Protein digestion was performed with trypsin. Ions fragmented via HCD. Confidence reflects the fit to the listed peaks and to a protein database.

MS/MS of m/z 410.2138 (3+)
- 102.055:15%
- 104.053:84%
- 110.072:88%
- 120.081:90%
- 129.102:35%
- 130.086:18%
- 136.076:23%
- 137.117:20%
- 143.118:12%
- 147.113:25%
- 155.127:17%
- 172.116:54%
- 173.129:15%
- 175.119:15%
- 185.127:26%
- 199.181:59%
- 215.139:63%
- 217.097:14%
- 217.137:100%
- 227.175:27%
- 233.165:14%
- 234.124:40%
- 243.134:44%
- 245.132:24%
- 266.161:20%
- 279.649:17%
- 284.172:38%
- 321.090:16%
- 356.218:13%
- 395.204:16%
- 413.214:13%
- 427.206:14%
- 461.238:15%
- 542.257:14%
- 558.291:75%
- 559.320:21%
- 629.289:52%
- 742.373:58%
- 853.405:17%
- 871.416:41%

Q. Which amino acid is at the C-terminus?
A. That is lysine (K).

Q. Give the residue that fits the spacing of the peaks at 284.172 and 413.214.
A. A difference of 129.042 is observed; it matches glutamate (E), residue mass 129.043.

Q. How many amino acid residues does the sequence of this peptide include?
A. Residues: 10.

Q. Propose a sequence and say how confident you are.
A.
1) MLLELSEEHK - very strong, 99%

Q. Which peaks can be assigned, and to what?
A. 147.113 -> y(1), 284.172 -> y(2), 413.214 -> y(3), 542.257 -> y(4), 629.289 -> y(5), 742.373 -> y(6), 871.416 -> y(7), 245.132 -> b(2), 129.102 -> y(1)-H2O, 130.086 -> y(1)-NH3, 266.161 -> y(2)-H2O, 395.204 -> y(3)-H2O, 853.405 -> y(7)-H2O, 427.206 -> y(7)-H2O^2+, 217.137 -> a(2), 199.181 -> internal LL-CO, 215.139 -> internal LE-CO, 227.175 -> internal LL, 243.134 -> internal LE, 356.218 -> internal LLE, 102.055 -> Imm-E, 104.053 -> Imm-M, 110.072 -> Imm-H

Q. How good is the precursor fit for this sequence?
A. Error in ppm: +2.2 (calculated m/z 410.2129).

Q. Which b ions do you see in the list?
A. b2.

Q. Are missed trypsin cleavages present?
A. Missed sites: 0.